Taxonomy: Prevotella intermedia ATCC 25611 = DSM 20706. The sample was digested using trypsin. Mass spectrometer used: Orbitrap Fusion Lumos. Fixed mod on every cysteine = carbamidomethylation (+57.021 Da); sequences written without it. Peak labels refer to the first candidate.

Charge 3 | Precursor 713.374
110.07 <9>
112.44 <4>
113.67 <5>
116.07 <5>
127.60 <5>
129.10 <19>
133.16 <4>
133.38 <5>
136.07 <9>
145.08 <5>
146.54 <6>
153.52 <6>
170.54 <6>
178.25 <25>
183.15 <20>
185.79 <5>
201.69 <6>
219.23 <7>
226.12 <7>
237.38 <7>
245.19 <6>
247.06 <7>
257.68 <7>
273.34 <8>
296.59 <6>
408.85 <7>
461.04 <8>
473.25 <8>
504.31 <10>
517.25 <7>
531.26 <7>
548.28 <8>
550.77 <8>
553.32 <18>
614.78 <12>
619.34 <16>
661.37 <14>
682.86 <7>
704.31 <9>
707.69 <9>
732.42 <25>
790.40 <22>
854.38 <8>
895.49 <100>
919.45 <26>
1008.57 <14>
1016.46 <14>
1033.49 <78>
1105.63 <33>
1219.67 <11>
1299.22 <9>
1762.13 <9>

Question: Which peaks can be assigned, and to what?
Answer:
| m/z | ion |
|---|---|
| 504.31 | y4 |
| 619.34 | y5 |
| 732.42 | y6 |
| 895.49 | y7 |
| 1008.57 | y8 |
| 1105.63 | y9 |
| 553.32 | y9++ |
| 1219.67 | y10 |
| 548.28 | b5 |
| 661.37 | b6 |
| 790.40 | b7 |
| 919.45 | b8 |
| 1033.49 | b9 |
| 517.25 | b9++ |
| 129.10 | y1-H2O |
| 136.07 | immonium Y |

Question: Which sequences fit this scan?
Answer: {"KAFSNLEENPIYLDQTKK": 0.99}

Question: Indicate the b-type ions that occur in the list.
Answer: b5, b6, b7, b8 and b9.

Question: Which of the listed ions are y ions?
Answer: y4, y5, y6, y7, y8, y9 and y10.

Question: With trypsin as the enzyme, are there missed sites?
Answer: Missed after K1 and K17; count 2.